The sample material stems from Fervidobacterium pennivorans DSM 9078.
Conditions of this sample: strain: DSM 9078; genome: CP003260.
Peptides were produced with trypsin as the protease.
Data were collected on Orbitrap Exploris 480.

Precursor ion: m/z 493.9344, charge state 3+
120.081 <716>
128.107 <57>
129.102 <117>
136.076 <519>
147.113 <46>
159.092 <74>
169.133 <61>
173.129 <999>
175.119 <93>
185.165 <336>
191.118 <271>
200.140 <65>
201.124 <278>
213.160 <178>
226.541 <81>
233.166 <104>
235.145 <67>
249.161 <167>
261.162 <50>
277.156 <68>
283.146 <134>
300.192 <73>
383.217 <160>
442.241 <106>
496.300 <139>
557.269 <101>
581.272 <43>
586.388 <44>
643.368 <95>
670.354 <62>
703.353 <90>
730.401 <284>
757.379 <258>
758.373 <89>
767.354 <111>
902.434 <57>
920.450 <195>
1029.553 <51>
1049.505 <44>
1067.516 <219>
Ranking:
* SIVIFYSLDGHTK	99%
PTMs: none | Precursor mass error: +3.0 ppm | Backbone bonds with an ion: 9 of 12 | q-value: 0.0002 | Protein's organism: Fervidobacterium pennivorans | Observed mass: 1478.781 Da | Stretches of unproven order: S1-I2, G10-T12
What each peak is:
mz,ion
173.129,a2
120.081,imm(F)
136.076,imm(Y)
185.165,internal IV-CO
201.124,b2
757.379,y7
1067.516,y9
920.450,y8
213.160,internal IV
129.102,y1-H2O
442.241,y4
233.166,internal IF-CO
557.269,y5
300.192,b3
670.354,y6
902.434,y8-H2O
261.162,internal IF
147.113,y1
1049.505,y9-H2O